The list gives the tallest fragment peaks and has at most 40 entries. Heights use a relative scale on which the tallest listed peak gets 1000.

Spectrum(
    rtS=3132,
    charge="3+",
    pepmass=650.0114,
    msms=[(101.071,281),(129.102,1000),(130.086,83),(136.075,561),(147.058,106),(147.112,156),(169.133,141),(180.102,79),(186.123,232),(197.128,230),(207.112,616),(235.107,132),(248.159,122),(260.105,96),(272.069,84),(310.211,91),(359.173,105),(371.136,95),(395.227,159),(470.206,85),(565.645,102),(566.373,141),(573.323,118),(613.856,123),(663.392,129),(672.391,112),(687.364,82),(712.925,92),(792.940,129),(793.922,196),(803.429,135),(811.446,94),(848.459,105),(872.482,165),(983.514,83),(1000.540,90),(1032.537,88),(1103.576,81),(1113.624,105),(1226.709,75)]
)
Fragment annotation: y1 +K = 147.112; y2 +T = 248.159; y5 +PDI = 573.323; y6 +N = 687.364; y8 +GK = 872.482; y9 +Q = 1000.540; y10 +L = 1113.624; y11 +L = 1226.709; y11(2+) = 613.856; y12(2+) +V = 663.392; y13(2+) +V = 712.925; y14(2+) +C(cam) = 792.940; b2 +AY = 235.107; y1-H2O = 129.102; y1-NH3 = 130.086; y9-NH3 = 983.514; y15-H2O(2+) = 848.459; a2 = 207.112; int(GK) = 186.123; int(C(cam)V) = 260.105; int(C(cam)VV) = 359.173; Q immonium = 101.071; Y immonium = 136.075
Putative IDs:
1) AYQ(deam)C(cam)VVLLQGKNPDITK | 98%
Modified residues: deamidation on Q3 and carbamidomethylation on C4
Monoisotopic mass: 1947.0135 Da
Share of listed intensity explained: 70%
Taxon: Homo sapiens
Precursor neutral mass: 1947.012 Da
Order taken from the database: A1-Y2, G10-K11, P13-I15

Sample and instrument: The sample originates from Homo sapiens. Digestion: trypsin. These are HCD spectra.